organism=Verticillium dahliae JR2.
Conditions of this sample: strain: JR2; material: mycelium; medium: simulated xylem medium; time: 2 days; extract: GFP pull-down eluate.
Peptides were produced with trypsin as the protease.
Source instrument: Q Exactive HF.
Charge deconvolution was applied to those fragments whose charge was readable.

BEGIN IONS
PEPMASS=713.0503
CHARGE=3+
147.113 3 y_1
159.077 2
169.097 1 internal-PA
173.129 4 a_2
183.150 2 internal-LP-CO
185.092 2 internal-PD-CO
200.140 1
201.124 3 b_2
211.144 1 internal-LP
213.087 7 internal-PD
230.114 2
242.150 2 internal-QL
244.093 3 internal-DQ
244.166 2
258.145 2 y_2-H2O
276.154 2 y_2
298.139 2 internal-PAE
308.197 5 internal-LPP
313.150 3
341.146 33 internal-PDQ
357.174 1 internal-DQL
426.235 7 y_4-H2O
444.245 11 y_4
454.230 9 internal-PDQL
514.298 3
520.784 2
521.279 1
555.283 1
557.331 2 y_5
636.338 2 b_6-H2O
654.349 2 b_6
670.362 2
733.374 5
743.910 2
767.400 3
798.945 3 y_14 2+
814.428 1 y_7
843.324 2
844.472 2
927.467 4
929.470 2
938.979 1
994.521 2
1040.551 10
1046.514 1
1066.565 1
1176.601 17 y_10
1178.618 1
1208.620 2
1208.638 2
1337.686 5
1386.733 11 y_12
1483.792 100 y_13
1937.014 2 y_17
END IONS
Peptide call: VTPDQLPPLPAH[Carbamidomethyl]QELPAEK
Posterior probability: 70%
Other possibilities: none in contention
Neutral mass: 2136.129 Da